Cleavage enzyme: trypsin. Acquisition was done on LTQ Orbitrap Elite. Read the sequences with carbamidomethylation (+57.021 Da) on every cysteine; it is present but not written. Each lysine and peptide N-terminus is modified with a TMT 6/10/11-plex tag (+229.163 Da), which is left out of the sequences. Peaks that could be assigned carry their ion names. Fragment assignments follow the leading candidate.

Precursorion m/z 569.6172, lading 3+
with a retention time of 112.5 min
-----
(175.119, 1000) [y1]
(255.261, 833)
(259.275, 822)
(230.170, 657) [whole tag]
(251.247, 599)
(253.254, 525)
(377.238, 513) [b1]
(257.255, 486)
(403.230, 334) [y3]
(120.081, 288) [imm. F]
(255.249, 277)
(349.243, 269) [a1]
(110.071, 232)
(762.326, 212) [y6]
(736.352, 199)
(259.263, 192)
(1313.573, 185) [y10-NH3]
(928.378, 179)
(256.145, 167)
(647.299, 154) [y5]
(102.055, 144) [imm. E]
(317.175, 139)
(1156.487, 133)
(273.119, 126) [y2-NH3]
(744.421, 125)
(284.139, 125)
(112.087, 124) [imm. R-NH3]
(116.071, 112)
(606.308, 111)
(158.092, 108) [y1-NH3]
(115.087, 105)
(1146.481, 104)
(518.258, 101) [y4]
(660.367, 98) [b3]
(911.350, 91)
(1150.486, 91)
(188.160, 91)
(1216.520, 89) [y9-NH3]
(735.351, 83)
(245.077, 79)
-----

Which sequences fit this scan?
FPWERDEDLDR [99%]

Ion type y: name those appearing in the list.
y1, y3, y4, y5 and y6.

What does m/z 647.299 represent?
m/z 647.299 is y5: the last 5 residues (EDLDR), charge 1+.